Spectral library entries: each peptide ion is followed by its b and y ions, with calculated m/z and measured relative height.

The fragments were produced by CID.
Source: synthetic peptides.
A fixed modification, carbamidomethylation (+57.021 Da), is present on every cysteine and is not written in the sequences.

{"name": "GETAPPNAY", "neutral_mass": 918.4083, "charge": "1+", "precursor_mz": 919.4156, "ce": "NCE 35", "ms2": {"561.27": [100, "y5"], "738.34": [15, "b8"], "632.30": [7, "y6"], "464.21": [3, "y4"], "667.30": [3, "b7"], "733.35": [2, "y7"]}}

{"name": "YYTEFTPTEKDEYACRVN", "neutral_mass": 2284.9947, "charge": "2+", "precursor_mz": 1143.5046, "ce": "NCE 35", "ms2": {"1481.67": [100, "y12"], "1077.48": [45, "b17^2"], "911.40": [36, "y7"], "980.44": [28, "y16^2"], "1375.61": [26, "b11"], "1582.72": [25, "y13"], "1027.94": [22, "b16^2"], "1026.43": [21, "y8"], "865.40": [15, "y14^2"], "782.36": [14, "y6"], "1154.53": [14, "y9"], "1504.65": [12, "b12"], "741.34": [11, "y12^2"], "929.92": [11, "y15^2"], "805.34": [9, "b6"], "791.86": [8, "y13^2"], "619.30": [7, "y5"], "1729.79": [7, "y14"], "548.26": [5, "y4"], "1283.57": [5, "y10"], "1667.71": [5, "b13"], "557.22": [4, "b4"], "704.29": [4, "b5"], "1384.62": [4, "y11"], "1061.97": [3, "y17^2"], "1738.75": [3, "b14"], "642.29": [2, "y10^2"], "949.89": [2, "b15^2"], "1260.58": [2, "b10"], "388.23": [1, "y3"], "428.18": [1, "b3"], "1858.83": [1, "y15"], "1898.78": [1, "b15"]}}

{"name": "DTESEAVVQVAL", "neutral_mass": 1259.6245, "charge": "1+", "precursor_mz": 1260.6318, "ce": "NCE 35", "ms2": {"1058.50": [100, "b10"], "1129.54": [67, "b11"], "831.37": [22, "b8"], "959.43": [15, "b9"], "732.30": [12, "b7"], "633.24": [2, "b6"]}}

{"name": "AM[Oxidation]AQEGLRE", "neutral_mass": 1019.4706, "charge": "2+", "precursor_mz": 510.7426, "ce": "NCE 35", "ms2": {"802.41": [100, "y7"], "437.22": [57, "b8^2"], "474.27": [40, "y4"], "304.16": [39, "y2"], "603.31": [39, "y5"], "219.08": [28, "b2"], "731.37": [26, "y6"], "475.22": [23, "y8^2"], "717.32": [17, "b7"], "418.18": [15, "b4"], "547.22": [14, "b5"], "290.12": [13, "b3"], "604.24": [12, "b6"], "417.25": [6, "y3"], "873.42": [6, "b8"], "401.71": [4, "y7^2"]}}

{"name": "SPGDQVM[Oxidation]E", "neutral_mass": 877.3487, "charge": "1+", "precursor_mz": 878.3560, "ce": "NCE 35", "ms2": {"584.27": [100, "b6"], "731.30": [57, "b7"], "485.20": [31, "b5"], "791.32": [27, "y7"], "694.27": [20, "y6"], "295.10": [12, "y2"], "522.22": [12, "y4"], "357.14": [11, "b4"], "394.16": [11, "y3"], "637.25": [10, "y5"]}}

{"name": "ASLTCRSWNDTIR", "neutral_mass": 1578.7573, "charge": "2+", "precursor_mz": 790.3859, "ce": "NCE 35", "ms2": {"1191.52": [100, "b10"], "389.25": [59, "y3"], "891.43": [25, "y7"], "1405.65": [12, "b12"], "689.34": [10, "b6"], "1292.57": [10, "b11"], "804.40": [8, "y6"], "618.32": [7, "y5"], "776.37": [7, "b7"], "1076.49": [7, "b9"], "962.45": [6, "b8"], "646.79": [5, "b11^2"], "754.87": [5, "y12^2"], "345.17": [4, "b6^2"], "504.28": [4, "y4"], "711.35": [4, "y11^2"], "703.33": [3, "b12^2"], "288.20": [2, "y2"], "373.21": [2, "b4"], "596.26": [2, "b10^2"], "604.29": [2, "y9^2"], "654.81": [2, "y10^2"], "524.27": [1, "y8^2"], "533.24": [1, "b5"]}}

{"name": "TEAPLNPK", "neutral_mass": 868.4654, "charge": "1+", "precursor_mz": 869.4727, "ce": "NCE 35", "ms2": {"639.38": [100, "y6"], "568.35": [81, "y5"], "626.31": [32, "b6"], "358.21": [14, "y3"], "512.27": [5, "b5"], "723.37": [4, "b7"], "399.19": [3, "b4"], "471.29": [3, "y4"], "244.17": [2, "y2"], "302.13": [2, "b3"]}}

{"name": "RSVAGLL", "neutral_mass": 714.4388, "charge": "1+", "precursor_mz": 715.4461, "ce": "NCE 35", "ms2": {"584.35": [100, "b6"], "471.27": [29, "b5"], "414.25": [18, "b4"], "472.31": [12, "y5"], "343.21": [10, "b3"], "559.34": [7, "y6"], "245.19": [6, "y2"], "373.24": [6, "y4"], "244.14": [5, "b2"], "302.21": [2, "y3"]}}

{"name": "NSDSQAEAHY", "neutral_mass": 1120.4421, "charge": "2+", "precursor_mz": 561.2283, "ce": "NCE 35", "ms2": {"470.69": [100, "b9^2"], "920.37": [97, "y8"], "590.26": [88, "y5"], "519.22": [85, "y4"], "805.35": [67, "y7"], "390.18": [55, "y3"], "504.21": [33, "y9^2"], "182.08": [30, "y1"], "202.08": [27, "b2"], "317.11": [24, "b3"], "532.20": [24, "b5"], "718.32": [24, "y6"], "732.28": [24, "b7"], "603.24": [21, "b6"], "319.14": [18, "y2"], "403.18": [18, "y7^2"], "803.32": [18, "b8"], "940.38": [15, "b9"], "1007.41": [15, "y9"], "404.14": [6, "b4"], "460.69": [6, "y8^2"], "295.63": [3, "y5^2"]}}

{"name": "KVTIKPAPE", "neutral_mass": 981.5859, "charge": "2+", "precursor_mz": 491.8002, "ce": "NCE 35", "ms2": {"755.43": [100, "y7"], "854.50": [67, "y8"], "245.11": [47, "y2"], "738.49": [37, "b7"], "413.20": [18, "y4"], "541.30": [16, "y5"], "654.38": [15, "y6"], "418.27": [13, "b8^2"], "442.30": [13, "b4"], "228.17": [12, "b2"], "570.40": [11, "b5"], "427.75": [9, "y8^2"], "316.15": [3, "y3"], "329.22": [3, "b3"], "667.45": [3, "b6"], "148.06": [2, "y1"], "835.54": [2, "b8"]}}

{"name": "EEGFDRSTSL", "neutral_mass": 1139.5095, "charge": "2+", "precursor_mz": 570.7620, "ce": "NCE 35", "ms2": {"505.21": [100, "b9^2"], "219.13": [32, "y2"], "506.24": [32, "y9^2"], "678.34": [28, "y6"], "441.72": [23, "y8^2"], "882.43": [21, "y8"], "563.31": [13, "y5"], "922.39": [11, "b8"], "320.18": [6, "y3"], "259.09": [4, "b2"], "407.21": [4, "y4"], "1009.42": [4, "b9"], "413.21": [2, "y7^2"], "734.31": [2, "b6"]}}

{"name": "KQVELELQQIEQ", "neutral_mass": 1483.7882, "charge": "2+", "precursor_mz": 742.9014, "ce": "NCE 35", "ms2": {"1209.68": [100, "b10"], "669.87": [52, "b11^2"], "1338.73": [52, "b11"], "968.54": [50, "b8"], "840.48": [45, "b7"], "727.40": [41, "b6"], "598.36": [36, "b5"], "1096.60": [36, "b9"], "758.40": [25, "y6"], "645.32": [24, "y5"], "887.45": [24, "y7"], "517.26": [22, "y4"], "605.35": [22, "b10^2"], "276.12": [15, "y2"], "1000.53": [15, "y8"], "485.27": [12, "b4"], "1129.57": [11, "y9"], "389.20": [9, "y3"], "356.23": [7, "b3"], "548.80": [7, "b9^2"], "1228.64": [4, "y10"], "484.77": [3, "b8^2"], "257.16": [2, "b2"]}}

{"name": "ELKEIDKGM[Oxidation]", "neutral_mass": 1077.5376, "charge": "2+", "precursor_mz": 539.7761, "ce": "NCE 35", "ms2": {"475.25": [100, "y8^2"], "418.71": [76, "y7^2"], "708.32": [56, "y6"], "579.28": [43, "y5"], "466.20": [40, "y4"], "351.17": [25, "y3"], "500.27": [17, "b4"], "223.07": [13, "y2"], "836.42": [11, "y7"], "728.38": [10, "b6"], "371.23": [7, "b3"], "613.36": [6, "b5"], "856.48": [6, "b7"], "428.74": [5, "b7^2"], "913.50": [4, "b8"], "166.05": [3, "y1"], "243.13": [2, "b2"], "354.67": [2, "y6^2"]}}